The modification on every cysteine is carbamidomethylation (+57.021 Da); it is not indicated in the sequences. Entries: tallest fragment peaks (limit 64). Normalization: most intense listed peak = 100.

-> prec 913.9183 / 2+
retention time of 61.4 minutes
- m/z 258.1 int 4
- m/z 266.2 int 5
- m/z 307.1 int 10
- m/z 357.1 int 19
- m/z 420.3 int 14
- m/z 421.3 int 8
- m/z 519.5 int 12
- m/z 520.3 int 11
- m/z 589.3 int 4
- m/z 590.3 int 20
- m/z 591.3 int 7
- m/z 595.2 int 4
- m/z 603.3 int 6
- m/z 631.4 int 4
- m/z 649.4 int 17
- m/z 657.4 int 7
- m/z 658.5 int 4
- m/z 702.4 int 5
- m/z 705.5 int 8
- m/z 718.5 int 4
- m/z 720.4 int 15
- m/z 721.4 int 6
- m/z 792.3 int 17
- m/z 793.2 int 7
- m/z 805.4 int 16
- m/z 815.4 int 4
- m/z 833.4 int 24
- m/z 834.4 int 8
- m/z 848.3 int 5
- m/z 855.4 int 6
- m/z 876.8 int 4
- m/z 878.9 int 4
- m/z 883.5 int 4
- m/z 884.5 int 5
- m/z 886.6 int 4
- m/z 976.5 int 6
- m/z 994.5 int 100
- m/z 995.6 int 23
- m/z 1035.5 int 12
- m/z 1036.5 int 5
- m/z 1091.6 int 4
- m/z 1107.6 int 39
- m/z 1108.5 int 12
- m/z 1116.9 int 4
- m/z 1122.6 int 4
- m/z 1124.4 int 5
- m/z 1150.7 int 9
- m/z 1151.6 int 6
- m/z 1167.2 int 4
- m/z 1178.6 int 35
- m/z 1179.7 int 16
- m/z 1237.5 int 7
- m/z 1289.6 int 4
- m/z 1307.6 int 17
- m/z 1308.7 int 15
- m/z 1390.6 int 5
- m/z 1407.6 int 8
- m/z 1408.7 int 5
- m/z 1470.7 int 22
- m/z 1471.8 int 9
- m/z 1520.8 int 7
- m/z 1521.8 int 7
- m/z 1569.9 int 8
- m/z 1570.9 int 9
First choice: PCVYEALSDSDAVLCK - 99%
Monoisotopic mass: 1825.8226 Da; Error: -0.3 ppm; Observed mass: 1825.822 Da; Peptide ends: one end was not made by the enzyme; Order taken from the database: P1-C2, S8-D9, C15-K16
Fragment ions:
ion	m/z
y9	994.5
y10	1107.6
y11	1178.6
b7	833.4
y9 isotope	995.6
y13	1470.7
y5	590.3
b3	357.1
y12	1307.6
b5	649.4
y7	792.3
a7	805.4
y11 isotope	1179.7
b6	720.4
y3	420.3
y4	519.5
y10 isotope	1108.5
b9	1035.5
y2	307.1
y13 isotope	1471.8
y14 isotope	1570.9
b7 isotope	834.4
y14	1569.9
y6	705.5
b13	1407.6
b11	1237.5
y5 isotope	591.3
y7 isotope	793.2
b14 isotope	1521.8
b14	1520.8
b6 isotope	721.4
y9-H2O	976.5
b9 isotope	1036.5
b6-H2O	702.4
b13 isotope	1408.7
b2	258.1
b5-H2O	631.4
b10	1122.6
b7-H2O	815.4
y12-H2O	1289.6

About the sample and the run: Sample: Sus scrofa domesticus. The study characterises the proteomes of boar epididymal spermatozoa, ejaculated spermatozoa and seminal plasma to identify seminal plasma proteins bound to ejaculated sperm. Pooled samples from several boars were separated by SDS-PAGE into 20 gel bands each, and each band was analysed by nanoLC-MS/MS, in technical triplicate for the sperm samples. Experimental condition: strain: Pietrain; material: epididymal spermatozoa; health: mature fertile; fraction: gel band 14; extract: SDS extraction, SDS-PAGE in-gel tryptic digest. The digestion used trypsin. Spectra were recorded on LTQ Orbitrap Velos using CID fragmentation. Low-resolution MS/MS; allow 0.5 m/z on fragment masses.